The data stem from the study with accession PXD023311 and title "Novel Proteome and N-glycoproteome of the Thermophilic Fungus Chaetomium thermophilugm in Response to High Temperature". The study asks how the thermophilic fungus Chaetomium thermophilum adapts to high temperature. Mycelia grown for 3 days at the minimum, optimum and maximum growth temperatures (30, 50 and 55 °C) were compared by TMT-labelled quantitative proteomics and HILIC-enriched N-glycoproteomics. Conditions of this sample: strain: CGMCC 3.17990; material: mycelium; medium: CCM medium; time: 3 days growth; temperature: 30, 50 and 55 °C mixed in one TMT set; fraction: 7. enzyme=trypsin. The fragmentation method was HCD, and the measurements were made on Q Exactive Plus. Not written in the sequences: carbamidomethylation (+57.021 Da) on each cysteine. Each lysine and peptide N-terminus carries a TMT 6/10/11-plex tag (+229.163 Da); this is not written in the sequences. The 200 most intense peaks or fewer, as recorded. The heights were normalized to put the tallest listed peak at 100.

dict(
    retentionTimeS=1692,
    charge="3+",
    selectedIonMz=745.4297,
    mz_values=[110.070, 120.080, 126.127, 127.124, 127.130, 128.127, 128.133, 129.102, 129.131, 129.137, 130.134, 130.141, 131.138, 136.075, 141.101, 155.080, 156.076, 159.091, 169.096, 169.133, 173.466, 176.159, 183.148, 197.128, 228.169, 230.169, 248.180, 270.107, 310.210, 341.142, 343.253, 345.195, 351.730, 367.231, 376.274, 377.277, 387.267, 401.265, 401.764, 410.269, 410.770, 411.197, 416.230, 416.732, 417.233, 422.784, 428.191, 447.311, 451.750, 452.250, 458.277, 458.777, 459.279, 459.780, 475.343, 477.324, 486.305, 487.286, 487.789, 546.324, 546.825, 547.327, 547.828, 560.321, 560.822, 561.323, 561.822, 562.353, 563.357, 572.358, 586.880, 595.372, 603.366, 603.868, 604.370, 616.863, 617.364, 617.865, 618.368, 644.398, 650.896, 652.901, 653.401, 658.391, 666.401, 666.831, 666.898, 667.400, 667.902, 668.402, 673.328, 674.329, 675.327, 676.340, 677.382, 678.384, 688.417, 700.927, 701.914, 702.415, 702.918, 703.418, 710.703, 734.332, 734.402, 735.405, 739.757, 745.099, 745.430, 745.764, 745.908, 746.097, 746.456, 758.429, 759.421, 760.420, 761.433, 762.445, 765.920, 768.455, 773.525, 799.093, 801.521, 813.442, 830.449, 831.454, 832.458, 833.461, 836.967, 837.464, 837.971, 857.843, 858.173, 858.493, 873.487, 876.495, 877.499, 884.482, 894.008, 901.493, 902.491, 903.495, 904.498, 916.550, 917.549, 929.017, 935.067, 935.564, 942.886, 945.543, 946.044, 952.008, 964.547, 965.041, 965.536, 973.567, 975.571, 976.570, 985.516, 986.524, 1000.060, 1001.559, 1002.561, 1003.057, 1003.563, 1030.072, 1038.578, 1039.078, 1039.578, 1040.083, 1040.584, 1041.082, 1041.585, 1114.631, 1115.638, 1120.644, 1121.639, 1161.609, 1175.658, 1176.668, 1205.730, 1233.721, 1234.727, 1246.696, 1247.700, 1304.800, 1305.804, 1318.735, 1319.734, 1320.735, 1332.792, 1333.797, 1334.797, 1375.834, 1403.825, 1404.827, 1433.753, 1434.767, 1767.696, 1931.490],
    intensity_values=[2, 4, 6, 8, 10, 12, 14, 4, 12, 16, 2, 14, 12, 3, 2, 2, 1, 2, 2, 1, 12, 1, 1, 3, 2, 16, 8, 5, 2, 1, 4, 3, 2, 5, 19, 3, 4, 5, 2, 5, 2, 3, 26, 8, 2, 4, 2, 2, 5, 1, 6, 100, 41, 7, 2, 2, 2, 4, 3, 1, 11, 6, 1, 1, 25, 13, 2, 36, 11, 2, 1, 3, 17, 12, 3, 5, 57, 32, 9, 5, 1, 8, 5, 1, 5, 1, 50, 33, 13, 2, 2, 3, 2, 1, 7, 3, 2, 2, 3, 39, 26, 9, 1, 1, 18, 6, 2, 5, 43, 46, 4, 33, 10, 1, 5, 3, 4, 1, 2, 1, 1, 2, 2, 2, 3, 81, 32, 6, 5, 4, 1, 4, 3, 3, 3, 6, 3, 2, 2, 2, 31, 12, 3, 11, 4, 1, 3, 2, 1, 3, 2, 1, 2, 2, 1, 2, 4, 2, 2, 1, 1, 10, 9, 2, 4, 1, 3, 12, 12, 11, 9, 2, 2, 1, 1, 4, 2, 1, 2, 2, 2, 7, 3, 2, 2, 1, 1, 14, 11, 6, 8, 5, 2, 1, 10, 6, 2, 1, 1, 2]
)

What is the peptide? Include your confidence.
DKVN(+0.98)GFLVAPGDWK [99%]

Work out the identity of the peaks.
120.08 immonium F, 126.13 reporter, 127.12 reporter, 127.13 reporter, 128.13 reporter, 128.13 reporter, 129.13 reporter, 129.14 reporter, 130.13 reporter, 130.14 reporter, 131.14 reporter, 141.10 AP-CO internal, 155.08 PG internal, 159.09 immonium W, 169.10 AP internal, 230.17 cleaved tag, 270.11 PGD internal, 341.14 APGD internal, 345.20 b1, 351.73 b2++, 376.27 y1, 377.28 y1 isotope, 401.27 b3++, 401.76 b3++ isotope, 416.23 y5++, 416.73 y5++ isotope, 417.23 y5++ 2nd isotope, 451.75 y6++, 452.25 y6++ isotope, 458.78 b4++, 459.28 b4++ isotope, 459.78 b4++ 2nd isotope, 487.29 b5++, 487.79 b5++ isotope, 560.82 b6++, 561.32 b6++ isotope, 561.82 b6++ 2nd isotope, 562.35 y2, 563.36 y2 isotope, 572.36 KVN(+0.98) internal, 617.36 b7++, 617.87 b7++ isotope, 618.37 b7++ 2nd isotope, 658.39 b8-NH3++, 666.90 b8++, 667.40 b8++ isotope, 667.90 b8++ 2nd isotope, 668.40 b8++ 3rd isotope, 677.38 y3, 678.38 y3 isotope, 702.42 b9++, 702.92 b9++ isotope, 703.42 b9++ 2nd isotope, 734.40 y4, 735.41 y4 isotope, 739.76 prec-NH3+++, 745.43 prec+++, 745.76 prec+++ isotope, 746.10 prec+++ 2nd isotope, 773.53 a3, 801.52 b3, 813.44 y5-H2O, 831.45 y5, 832.46 y5 isotope, 833.46 y5 2nd isotope, 836.97 b12++, 837.46 b12++ isotope, 837.97 b12++ 2nd isotope, 884.48 y6-H2O, 902.49 y6, 903.50 y6 isotope, 904.50 y6 2nd isotope, 916.55 b4, 917.55 b4 isotope, 945.54 y13++, 946.04 y13++ isotope, 973.57 b5, 1001.56 y7, 1002.56 y7 isotope, 1003.56 y7 2nd isotope, 1120.64 b6, 1121.64 b6 isotope, 1205.73 a7, 1233.72 b7, 1234.73 b7 isotope, 1304.80 a8, 1305.80 a8 isotope, 1318.74 y10, 1319.73 y10 isotope, 1320.74 y10 2nd isotope, 1332.79 b8, 1333.80 b8 isotope, 1334.80 b8 2nd isotope, 1375.83 a9, 1403.83 b9, 1404.83 b9 isotope, 1433.75 y11, 1434.77 y11 isotope

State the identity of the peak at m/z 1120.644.
m/z 1120.644 is assigned as b6, that is, the first 6 residues (DKVNGF), charge 1+.

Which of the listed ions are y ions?
y1, y2, y3, y4, y5, y6, y7, y10, y11 and y13.

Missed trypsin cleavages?
1, after K2.

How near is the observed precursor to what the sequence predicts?
m/z (calc) = 745.4311; error = -1.9 ppm.